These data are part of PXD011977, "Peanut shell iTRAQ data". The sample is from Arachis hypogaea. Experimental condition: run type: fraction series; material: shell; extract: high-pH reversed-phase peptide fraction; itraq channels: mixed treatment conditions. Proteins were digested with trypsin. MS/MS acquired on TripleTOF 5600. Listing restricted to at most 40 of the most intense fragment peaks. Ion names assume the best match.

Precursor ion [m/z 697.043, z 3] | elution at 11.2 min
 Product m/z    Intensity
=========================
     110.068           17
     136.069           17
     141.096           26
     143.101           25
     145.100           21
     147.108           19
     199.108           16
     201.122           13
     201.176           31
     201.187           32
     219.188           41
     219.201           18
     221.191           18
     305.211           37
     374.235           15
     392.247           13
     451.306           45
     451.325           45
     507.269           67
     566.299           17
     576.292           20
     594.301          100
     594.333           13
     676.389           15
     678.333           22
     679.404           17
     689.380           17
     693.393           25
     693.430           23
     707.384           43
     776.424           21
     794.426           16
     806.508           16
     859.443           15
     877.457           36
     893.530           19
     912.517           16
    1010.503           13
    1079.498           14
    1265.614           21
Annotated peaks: 451.325: y1 | 693.430: y3 | 806.508: y4 | 893.530: y5 | 392.247: b1 | 507.269: b2 | 594.301: b3 | 707.384: b4 | 794.426: b5 | 1010.503: b7 | 676.389: y3-NH3 | 576.292: b3-H2O | 689.380: b4-H2O | 776.424: b5-H2O | 877.457: b6-H2O | 1079.498: b8-H2O | 1265.614: b10-H2O | 566.299: a3
Candidate: (itraq8)-SDSISTN(deam)SVSINQK(itraq8), high, 98%
Mods: an iTRAQ 8-plex tag on the N-terminus, deamidation on N7 and an iTRAQ 8-plex tag on K14
Molecular formula: C73[13C]14H149N23[15N]2O33
Matched intensity: 51%
Backbone bonds with an ion: 10 of 13
Measured neutral mass: 2088.107 Da
Residues the ladder does not order: T6-N7, S8-V9, N12-Q13